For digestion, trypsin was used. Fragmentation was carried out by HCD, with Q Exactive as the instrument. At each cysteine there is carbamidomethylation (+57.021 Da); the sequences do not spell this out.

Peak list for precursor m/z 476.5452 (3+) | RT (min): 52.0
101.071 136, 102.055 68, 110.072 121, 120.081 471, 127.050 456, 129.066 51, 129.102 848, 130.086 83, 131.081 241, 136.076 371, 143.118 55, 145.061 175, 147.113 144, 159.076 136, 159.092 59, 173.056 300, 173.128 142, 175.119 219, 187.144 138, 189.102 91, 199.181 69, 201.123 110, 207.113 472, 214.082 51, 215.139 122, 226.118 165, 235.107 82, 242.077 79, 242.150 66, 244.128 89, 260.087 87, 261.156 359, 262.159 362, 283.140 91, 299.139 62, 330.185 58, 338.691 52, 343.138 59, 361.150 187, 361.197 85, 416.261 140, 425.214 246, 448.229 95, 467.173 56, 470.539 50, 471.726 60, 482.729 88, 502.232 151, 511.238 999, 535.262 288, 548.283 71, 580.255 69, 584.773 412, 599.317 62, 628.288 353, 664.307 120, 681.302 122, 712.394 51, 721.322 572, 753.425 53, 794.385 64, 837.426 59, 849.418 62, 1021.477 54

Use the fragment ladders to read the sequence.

With m/z 476.5452 and charge 3+, the precursor has a neutral mass of 1426.614 Da.

y series (read from the C-terminus; start 19.018, water plus a proton):
y1 175.119: +156.101 = R
y2 361.197: +186.078 = W
y3 448.229: +87.032 = S
y4 535.262: +87.033 = S
y5 664.307: +129.045 = E
y6 721.322: +57.015 = G
y7 849.418: +128.096 = K
y9 1021.477: +172.059 = maybe D + G; order not shown
Interval from the last y ion to the full peptide (MH+): 406.14 = an unread stretch

With a proton (1.007) as the starting point, the b ladder from the N-terminus reads:
b2 173.056: +172.049 = maybe D + G; order not shown
b3 260.087: +87.031 = S

Joining the ladders at b 260.087 and y 1021.477: 147.06 = F

These steps get as far as <gap 172.049>SF<gap 172.059>KGESSWR, leaving the gaps open.

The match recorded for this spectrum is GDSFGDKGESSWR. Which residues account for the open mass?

GD weighs 172.048, for the gap of 172.049.
GD weighs 172.048, for the gap of 172.059.
The peptide's calculated mass is 1426.611 Da.

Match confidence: very high
Ion assignments: 175.119 -> y1, 361.197 -> y2, 448.229 -> y3, 535.262 -> y4, 664.307 -> y5, 721.322 -> y6, 849.418 -> y7, 425.214 -> y7^2+, 482.729 -> y8^2+, 1021.477 -> y9, 511.238 -> y9^2+, 584.773 -> y10^2+, 628.288 -> y11^2+, 173.056 -> b2, 260.087 -> b3, 502.232 -> y9-H2O^2+, 242.077 -> b3-H2O, 145.061 -> a2, 470.539 -> parent-H2O^3+, 207.113 -> internal SF-CO, 235.107 -> internal SF, 244.128 -> internal DK, 343.138 -> internal SSW-H2O, 361.150 -> internal SSW, 102.055 -> imm E, 120.081 -> imm F, 159.092 -> imm W